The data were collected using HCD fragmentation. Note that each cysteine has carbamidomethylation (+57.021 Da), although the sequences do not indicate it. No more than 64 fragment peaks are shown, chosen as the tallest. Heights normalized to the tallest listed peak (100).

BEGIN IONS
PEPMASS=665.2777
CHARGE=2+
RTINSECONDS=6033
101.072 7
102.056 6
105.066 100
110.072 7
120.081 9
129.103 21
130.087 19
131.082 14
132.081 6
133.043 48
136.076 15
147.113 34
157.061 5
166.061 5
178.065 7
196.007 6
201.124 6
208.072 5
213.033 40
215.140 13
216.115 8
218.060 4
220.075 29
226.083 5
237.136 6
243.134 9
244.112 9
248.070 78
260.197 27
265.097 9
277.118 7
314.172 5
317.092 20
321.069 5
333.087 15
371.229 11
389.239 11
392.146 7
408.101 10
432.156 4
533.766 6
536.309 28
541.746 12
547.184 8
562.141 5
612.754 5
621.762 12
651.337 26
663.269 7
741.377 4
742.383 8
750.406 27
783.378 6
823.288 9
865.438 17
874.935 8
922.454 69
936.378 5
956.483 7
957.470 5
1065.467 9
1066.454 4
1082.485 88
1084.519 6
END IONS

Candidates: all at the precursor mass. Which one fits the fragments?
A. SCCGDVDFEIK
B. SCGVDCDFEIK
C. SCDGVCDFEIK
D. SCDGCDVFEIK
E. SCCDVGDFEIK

Option: A; peptide: SCCGDVDFEIK.

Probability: 99%
Explained peaks: Imm-E (102.056); Imm-F (120.081); y1-18 (129.103); y1-17 (130.087); Imm-C(cam) (133.043); y1 (147.113); internal EI-28 (215.140); internal CG (218.060); a2 (220.075); internal EI (243.134); b2 (248.070); y2 (260.197); internal FE (277.118); internal CC (321.069); internal CGD (333.087); y3-18 (371.229); y3 (389.239); internal DFE (392.146); b3 (408.101); internal CGDV (432.156); y4 (536.309); y9(2+) (541.746); b5-18 (562.141); y10-18(2+) (612.754); y10(2+) (621.762); y5 (651.337); y6 (750.406); y7 (865.438); y8 (922.454); y9-17 (1065.467); y9 (1082.485)